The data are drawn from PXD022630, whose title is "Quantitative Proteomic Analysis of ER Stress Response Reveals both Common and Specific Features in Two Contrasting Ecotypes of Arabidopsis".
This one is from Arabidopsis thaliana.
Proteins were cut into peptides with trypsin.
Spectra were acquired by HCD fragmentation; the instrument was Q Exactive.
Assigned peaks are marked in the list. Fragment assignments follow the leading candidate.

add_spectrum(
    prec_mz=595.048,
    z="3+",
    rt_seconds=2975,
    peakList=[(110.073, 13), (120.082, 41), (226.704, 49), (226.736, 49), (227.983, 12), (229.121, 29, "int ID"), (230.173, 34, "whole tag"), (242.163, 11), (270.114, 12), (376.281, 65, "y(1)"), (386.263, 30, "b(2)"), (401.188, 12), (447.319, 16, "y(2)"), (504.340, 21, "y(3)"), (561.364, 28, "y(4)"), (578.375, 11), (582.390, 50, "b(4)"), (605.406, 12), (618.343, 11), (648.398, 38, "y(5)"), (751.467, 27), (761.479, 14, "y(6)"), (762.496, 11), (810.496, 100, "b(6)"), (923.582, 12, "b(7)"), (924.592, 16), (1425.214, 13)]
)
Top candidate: (+229.16)-GVPVIDLVLSGGAK(+229.16), 99%
PTMs: a TMT 6/10/11-plex tag on the N-terminus and a TMT 6/10/11-plex tag on K14
Formula: C76[13C]8H145N17[15N]2O22
Explained intensity: 59%
Bonds covered: 10 of 13
Neutral mass: 1782.122 Da